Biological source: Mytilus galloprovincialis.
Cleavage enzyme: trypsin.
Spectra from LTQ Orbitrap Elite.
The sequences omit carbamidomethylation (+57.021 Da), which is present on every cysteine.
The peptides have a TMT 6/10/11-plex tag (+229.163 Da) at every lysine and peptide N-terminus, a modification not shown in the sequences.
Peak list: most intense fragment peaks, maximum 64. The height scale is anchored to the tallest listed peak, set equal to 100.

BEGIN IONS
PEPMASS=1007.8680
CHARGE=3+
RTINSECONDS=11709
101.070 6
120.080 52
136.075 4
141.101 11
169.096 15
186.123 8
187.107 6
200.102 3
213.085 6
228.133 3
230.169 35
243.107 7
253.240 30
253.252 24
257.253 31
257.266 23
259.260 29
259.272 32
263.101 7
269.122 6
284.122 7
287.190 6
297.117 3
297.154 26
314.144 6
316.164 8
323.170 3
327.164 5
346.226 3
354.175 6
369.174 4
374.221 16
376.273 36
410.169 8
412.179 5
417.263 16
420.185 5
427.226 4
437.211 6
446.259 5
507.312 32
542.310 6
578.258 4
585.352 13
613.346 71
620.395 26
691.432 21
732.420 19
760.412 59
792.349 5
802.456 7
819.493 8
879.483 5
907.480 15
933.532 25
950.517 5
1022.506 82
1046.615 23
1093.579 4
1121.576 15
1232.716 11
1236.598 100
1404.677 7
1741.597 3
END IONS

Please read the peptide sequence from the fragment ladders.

Precursor m/z 1007.8680, charge 3+, neutral mass 3020.582 Da.

Here is the y series, read from the C-terminus and starting from water plus a proton (19.018):
y1 376.273: +357.255 = K(+229.16)
y2 507.312: +131.039 = M
y3 620.395: +113.083 = L/I
y4 691.432: +71.037 = A
y5 819.493: +128.061 = Q
y6 933.532: +114.039 = N
y7 1046.615: +113.083 = L/I
y9 1232.716: +186.101 = maybe S + V; order not shown
Step from the final y ion to the whole peptide (MH+): 1788.87 = a gap of unknown composition

b series read N-terminus first; origin at a proton (1.007):
b1 287.190: +286.183 = G with the terminal +229.16
b2 374.221: +87.031 = S
b4 542.310: +168.089 = maybe A + P; order not shown
b5 613.346: +71.036 = A
b6 760.412: +147.066 = F
b7 907.480: +147.068 = F
b8 1022.506: +115.026 = D
b9 1121.576: +99.070 = V
b10 1236.598: +115.022 = D

Joining the ladders at b 1236.598 and y 1232.716: 553.28 = a gap of unknown composition

Combined: GS<gap 168.089>AFFDVD<gap 553.28><gap 186.101>LNQALMK. These steps give only the mass of each gap. Any L could be I.

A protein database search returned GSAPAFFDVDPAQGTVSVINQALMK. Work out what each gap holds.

AP accounts for the 168.089 gap (calc. 168.090).
PAQGTV accounts for the 553.28 gap (calc. 553.286).
SV accounts for the 186.101 gap (calc. 186.100).
The whole peptide comes to 3020.605 Da, against 3020.582 measured.

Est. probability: 99%
Peak identities: y1+ 376.273; y2+ 507.312; y3+ 620.395; y4+ 691.432; y5+ 819.493; y6+ 933.532; y7+ 1046.615; y9+ 1232.716; b1+ 287.190; b2+ 374.221; b4+ 542.310; b5+ 613.346; b6+ 760.412; b7+ 907.480; b8+ 1022.506; b9+ 1121.576; b10+ 1236.598; y5-NH3+ 802.456; a3+ 417.263; a5+ 585.352; a6+ 732.420; a7+ 879.483; a9+ 1093.579; internal-AP-CO 141.101; internal-AP 169.096; internal-VS 187.107; internal-AQ 200.102; internal-DP 213.085; internal-IN 228.133; internal-NQ 243.107; internal-FD 263.101; internal-DPA 284.122; internal-PAQ 297.154; internal-NQA 314.144; internal-PAF 316.164; internal-SAPA 327.164; internal-PAQG 354.175; internal-FFD 410.169; internal-DPAQ 412.179; internal-INQA 427.226; internal-PAFFD 578.258; immonium Q 101.070; immonium F 120.080; cleaved tag 230.169